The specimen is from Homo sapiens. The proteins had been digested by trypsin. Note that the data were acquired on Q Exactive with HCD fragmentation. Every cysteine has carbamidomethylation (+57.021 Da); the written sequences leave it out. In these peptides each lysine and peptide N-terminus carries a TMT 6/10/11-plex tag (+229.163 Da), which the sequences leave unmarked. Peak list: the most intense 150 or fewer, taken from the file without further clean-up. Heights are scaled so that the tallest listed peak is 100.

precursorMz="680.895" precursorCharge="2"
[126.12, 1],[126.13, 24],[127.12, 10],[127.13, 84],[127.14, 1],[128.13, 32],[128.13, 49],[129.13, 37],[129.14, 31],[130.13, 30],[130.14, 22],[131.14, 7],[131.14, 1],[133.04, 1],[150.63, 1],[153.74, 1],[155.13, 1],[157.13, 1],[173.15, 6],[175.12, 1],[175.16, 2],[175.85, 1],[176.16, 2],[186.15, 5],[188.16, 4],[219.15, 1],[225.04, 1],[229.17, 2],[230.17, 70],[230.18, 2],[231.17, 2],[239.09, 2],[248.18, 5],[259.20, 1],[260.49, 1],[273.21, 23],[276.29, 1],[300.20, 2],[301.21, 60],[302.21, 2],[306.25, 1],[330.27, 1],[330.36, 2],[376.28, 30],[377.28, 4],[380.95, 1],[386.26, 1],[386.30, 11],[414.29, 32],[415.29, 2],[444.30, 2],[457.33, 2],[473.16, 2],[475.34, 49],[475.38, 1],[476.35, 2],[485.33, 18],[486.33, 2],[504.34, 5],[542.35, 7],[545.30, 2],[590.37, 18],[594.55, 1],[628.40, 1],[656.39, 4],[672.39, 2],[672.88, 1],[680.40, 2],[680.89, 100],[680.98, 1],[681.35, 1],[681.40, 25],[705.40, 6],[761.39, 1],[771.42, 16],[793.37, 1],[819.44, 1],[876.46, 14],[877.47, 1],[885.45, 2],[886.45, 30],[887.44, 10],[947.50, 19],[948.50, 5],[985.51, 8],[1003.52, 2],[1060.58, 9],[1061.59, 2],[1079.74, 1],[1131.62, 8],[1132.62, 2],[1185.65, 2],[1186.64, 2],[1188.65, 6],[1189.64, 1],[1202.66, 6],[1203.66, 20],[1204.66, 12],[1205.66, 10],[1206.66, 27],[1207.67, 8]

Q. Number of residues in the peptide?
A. A total of 9 residues.

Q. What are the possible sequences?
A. AIAGNDDVK
Assignment confidence: secure, 99%

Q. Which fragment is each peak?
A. 680.89 p++, 127.13 reporter ion, 230.17 intact tag, 301.21 b_1+, 128.13 reporter ion, 475.34 y_2+, 129.13 reporter ion, 414.29 b_2+, 128.13 reporter ion, 129.14 reporter ion, 130.13 reporter ion, 886.45 b_7+, 376.28 y_1+, 681.40 p++ iso1, 126.13 reporter ion, 273.21 a_1+, 130.14 reporter ion, 947.50 y_7+, 485.33 b_3+, 590.37 y_3+, 771.42 b_6+, 876.46 y_6+, 386.30 a_2+, 127.12 reporter ion, 887.44 b_7+ iso1, 1060.58 y_8+, 985.51 b_8+, 131.14 reporter ion, 542.35 b_4+, 705.40 y_4+, 948.50 y_7+ iso1, 656.39 b_5+, 377.28 y_1+ iso1, 1061.59 y_8+ iso1, 486.33 b_3+ iso1, 476.35 y_2+ iso1, 672.39 p-NH3++, 302.21 b_1+ iso1, 415.29 b_2+ iso1, 231.17 intact tag iso1, 457.33 a_3+, 877.47 y_6+ iso1, 819.44 y_5+, 628.40 a_5+, 126.12 reporter ion, 127.14 reporter ion, 131.14 reporter ion

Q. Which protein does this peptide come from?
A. Armadillo repeat-containing protein 6 (ARMC6, Q6NXE6), residues 353 to 361.

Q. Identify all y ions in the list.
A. y1, y2, y3, y4, y5, y6, y7 and y8.